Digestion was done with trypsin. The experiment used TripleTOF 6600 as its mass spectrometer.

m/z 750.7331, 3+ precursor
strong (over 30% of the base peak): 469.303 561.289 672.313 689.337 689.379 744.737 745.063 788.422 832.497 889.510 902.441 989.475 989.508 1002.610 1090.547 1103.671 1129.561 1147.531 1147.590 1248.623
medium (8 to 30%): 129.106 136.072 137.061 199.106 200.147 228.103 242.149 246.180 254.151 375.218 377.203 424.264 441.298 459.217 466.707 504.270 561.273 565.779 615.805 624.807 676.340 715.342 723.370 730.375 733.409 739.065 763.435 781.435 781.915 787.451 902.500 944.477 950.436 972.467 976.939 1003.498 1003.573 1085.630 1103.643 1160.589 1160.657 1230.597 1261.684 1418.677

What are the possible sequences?
#1 KAGLVSLYGLTGTSNVQGEEVK [99%]

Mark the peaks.
242.149 internal AGL, 246.180 y2, 375.218 y3, 504.270 y4, 561.289 y5, 565.779 y11-NH3^2+, 615.805 y12-H2O^2+, 624.807 y12^2+, 672.313 y6-NH3, 689.337 y6, 744.737 p-H2O^3+, 745.063 p-NH3^3+, 781.435 b16^2+, 788.422 y7, 832.497 b8, 889.510 b9, 902.441 y8, 972.467 y9-NH3, 989.475 y9, 1002.610 b10, 1085.630 b11-H2O, 1090.547 y10, 1103.643 b11, 1129.561 y11-H2O, 1160.657 b12, 1230.597 y12-H2O, 1248.623 y12

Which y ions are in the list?
y2, y3, y4, y5, y6, y7, y8, y9, y10 and y12.

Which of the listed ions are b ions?
b8, b9, b10, b11, b12 and b16.

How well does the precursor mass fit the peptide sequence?
The calculated m/z equals 750.7374; accordingly, the error equals -5.7 ppm.